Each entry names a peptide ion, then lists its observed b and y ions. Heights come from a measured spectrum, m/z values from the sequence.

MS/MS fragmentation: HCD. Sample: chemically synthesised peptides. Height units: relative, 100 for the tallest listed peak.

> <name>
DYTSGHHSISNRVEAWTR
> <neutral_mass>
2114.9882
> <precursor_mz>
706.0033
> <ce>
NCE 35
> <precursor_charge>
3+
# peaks
[175.119,48] y1
[276.167,4] y2
[279.098,34] b2
[380.145,10] b3
[459.251,2] y7++
[462.246,5] y3
[516.273,4] y8++
[533.283,23] y4
[559.789,16] y9++
[616.331,14] y10++
[659.847,76] y11++
[661.258,8] b6
[662.326,13] y5
[728.376,100] y12++
[761.394,9] y6
[792.363,2] b14++
[796.906,17] y13++
[798.317,3] b7
[825.416,27] y14++
[827.882,2] b15++
[868.932,44] y15++
[885.349,1] b8
[919.456,35] y16++

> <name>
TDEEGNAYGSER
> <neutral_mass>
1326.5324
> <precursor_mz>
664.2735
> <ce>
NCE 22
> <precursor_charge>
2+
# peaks
[175.119,4] y1
[217.082,44] b2
[304.162,8] y2
[346.124,44] b3
[391.194,8] y3
[448.215,80] y4
[475.167,36] b4
[532.189,8] b5
[556.236,36] y10++
[611.278,96] y5
[646.231,16] b6
[682.315,48] y6
[717.269,24] b7
[796.358,24] y7
[853.380,100] y8
[880.332,12] b8
[982.422,52] y9
[1111.465,32] y10

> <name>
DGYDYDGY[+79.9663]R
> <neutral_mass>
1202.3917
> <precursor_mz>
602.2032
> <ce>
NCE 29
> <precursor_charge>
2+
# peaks
[173.056,4] b2
[175.119,20] y1
[336.119,17] b3
[418.149,3] y2
[451.146,13] b4
[475.170,47] y3
[516.179,4] y7++
[590.197,59] y4
[753.260,84] y5
[868.287,100] y6
[1031.351,9] y7

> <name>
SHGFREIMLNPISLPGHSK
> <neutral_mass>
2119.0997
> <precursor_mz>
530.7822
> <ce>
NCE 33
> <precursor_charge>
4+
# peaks
[147.113,2] y1
[225.098,18] b2
[234.145,3] y2
[263.143,10] y5++
[280.164,8] y8+++
[282.120,2] b3
[357.670,2] b6++
[371.204,7] y3
[414.212,11] b7++
[428.225,6] y4
[468.269,2] y9++
[479.732,33] b8++
[494.922,2] b13+++
[525.278,67] y5
[536.274,41] b9++
[585.289,3] b5
[593.295,100] b10++
[638.362,6] y6
[641.822,4] b11++
[714.332,2] b6
[725.394,49] y7
[827.416,7] b7
[838.478,2] y8
[958.456,10] b8
[1071.540,10] b9
[1185.583,7] b10

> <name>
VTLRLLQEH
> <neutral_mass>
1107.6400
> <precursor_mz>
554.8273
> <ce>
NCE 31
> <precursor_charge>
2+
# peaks
[156.077,100] y1
[201.123,6] b2
[285.119,20] y2
[412.771,3] b7++
[413.178,6] y3
[454.769,4] y7++
[470.309,5] b4
[477.293,2] b8++
[505.293,11] y8++
[526.262,3] y4
[583.393,5] b5
[639.346,3] y5
[696.477,16] b6
[795.447,3] y6
[824.535,27] b7
[908.531,6] y7
[953.578,63] b8
[1009.579,3] y8

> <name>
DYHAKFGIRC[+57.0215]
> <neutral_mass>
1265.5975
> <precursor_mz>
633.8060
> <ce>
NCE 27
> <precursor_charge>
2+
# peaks
[179.048,11] y1
[335.150,6] y2
[416.156,54] b3
[426.231,2] y7++
[448.234,2] y3
[487.194,28] b4
[494.761,100] y8++
[505.255,23] y4
[544.785,18] b9++
[576.293,71] y9++
[615.289,12] b5
[652.324,44] y5
[762.357,7] b6
[780.419,42] y6
[819.378,2] b7
[851.456,55] y7
[932.462,2] b8
[988.515,6] y8